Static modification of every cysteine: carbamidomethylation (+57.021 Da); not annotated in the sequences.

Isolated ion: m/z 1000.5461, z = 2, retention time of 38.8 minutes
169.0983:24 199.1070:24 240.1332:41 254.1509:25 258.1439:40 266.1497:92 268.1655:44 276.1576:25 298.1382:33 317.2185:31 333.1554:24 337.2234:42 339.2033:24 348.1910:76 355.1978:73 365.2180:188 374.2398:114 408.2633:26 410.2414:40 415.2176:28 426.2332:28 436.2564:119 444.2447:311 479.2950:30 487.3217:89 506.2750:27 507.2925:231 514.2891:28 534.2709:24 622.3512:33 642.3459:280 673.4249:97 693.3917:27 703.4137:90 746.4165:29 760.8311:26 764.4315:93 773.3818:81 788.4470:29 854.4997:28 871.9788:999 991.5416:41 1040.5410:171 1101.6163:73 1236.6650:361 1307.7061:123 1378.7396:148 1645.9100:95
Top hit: EKPPAVAAPVPAVMPTPAEK (0.99)
PTMs: none
Formula: C91H150N22O26S
Explained intensity: 81%
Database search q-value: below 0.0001
Protein match: Peptidase, M16 family (CCNA_03699, A0A0H3CC94)
Precursor neutral mass: 1999.078 Da
Peak identities: 169.0983 is internal-PA; 199.1070 is internal-PT; 240.1332 is b2-H2O; 258.1439 is b2; 266.1497 is internal-PPA; 268.1655 is internal-PAV; 276.1576 is y2; 298.1382 is internal-PAE; 339.2033 is internal-PAVA; 355.1978 is b3; 365.2180 is internal-PPAV; 410.2414 is internal-PAVAA; 426.2332 is y4-H2O; 436.2564 is internal-PPAVA; 444.2447 is y4; 507.2925 is internal-PPAVAA; 622.3512 is b6; 642.3459 is y6; 693.3917 is b7; 746.4165 is b8-H2O; 764.4315 is b8; 773.3818 is y7; 871.9788 is y18++; 991.5416 is precursor-H2O++; 1040.5410 is y10; 1236.6650 is y12; 1307.7061 is y13; 1378.7396 is y14; 1645.9100 is y17

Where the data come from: Sample origin: Caulobacter vibrioides. The study maps protein interaction partners of the cell-division regulator DipM and its autolysin targets in Caulobacter crescentus by crosslinking co-immunoprecipitation and mass spectrometry. These runs belong to the SdpA-FLAG bait experiment, in which the FLAG-tagged lytic transglycosylase SdpA is compared with an untagged SdpA control strain. Recorded for this sample: strain: NA1000 derivative; material: cells; extract: anti-FLAG co-immunoprecipitation after formaldehyde crosslinking. Digest: trypsin. Instrument and fragmentation method: Q Exactive Plus, HCD.